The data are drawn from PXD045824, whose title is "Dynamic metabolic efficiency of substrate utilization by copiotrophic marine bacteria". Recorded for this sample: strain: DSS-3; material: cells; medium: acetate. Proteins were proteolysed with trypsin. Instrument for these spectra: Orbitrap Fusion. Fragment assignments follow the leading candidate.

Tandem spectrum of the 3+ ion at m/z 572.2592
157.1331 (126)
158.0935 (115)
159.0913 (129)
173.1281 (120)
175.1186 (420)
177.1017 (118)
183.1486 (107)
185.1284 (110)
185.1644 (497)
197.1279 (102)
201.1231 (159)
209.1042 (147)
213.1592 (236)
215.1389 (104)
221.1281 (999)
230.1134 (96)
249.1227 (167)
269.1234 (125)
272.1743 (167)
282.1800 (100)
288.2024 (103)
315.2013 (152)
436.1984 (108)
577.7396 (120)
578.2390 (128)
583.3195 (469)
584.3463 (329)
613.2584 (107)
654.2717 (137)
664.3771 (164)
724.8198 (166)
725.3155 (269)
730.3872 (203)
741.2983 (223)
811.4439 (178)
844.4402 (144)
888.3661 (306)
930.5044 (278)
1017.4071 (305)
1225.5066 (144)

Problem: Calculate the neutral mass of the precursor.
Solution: In daltons, 1713.756, from (m/z − 1.00728) × 3.

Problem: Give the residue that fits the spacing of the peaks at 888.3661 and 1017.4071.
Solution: The spacing of 129.0410 matches glutamate (E), whose residue mass is 129.0426.

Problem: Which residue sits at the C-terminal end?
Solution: R (arginine).

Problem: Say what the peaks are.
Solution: 175.1186 y1 +R, 436.1984 y3 +TC[Carbamidomethyl], 654.2717 y5 +SM, 741.2983 y6 +S, 888.3661 y7 +F, 1017.4071 y8 +E, 577.7396 y9^2+ +H, 1225.5066 y10 +A, 613.2584 y10^2+, 249.1227 b2 +TF, 158.0935 y1-NH3, 724.8198 y12-H2O^2+, 725.3155 y12-NH3^2+, 221.1281 a2, 157.1331 internal-IA-CO, 185.1284 internal-IA, 209.1042 internal-AH, 578.2390 y9^2+ iso1

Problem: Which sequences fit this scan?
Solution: TFQIAHEFSSMTC[Carbamidomethyl]R
Conf.: 0.99

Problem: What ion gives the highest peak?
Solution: At m/z 221.1281: a2, corresponding to the first 2 residues (TF), charge 1+, minus CO.

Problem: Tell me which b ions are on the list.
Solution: b2.

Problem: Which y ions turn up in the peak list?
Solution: y1, y3, y5, y6, y7, y8, y9 and y10.

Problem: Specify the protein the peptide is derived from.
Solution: Branched-chain amino acid ABC transporter, ATP-binding protein (SPO1938, Q5LS32, Ruegeria pomeroyi), residues 115 to 128.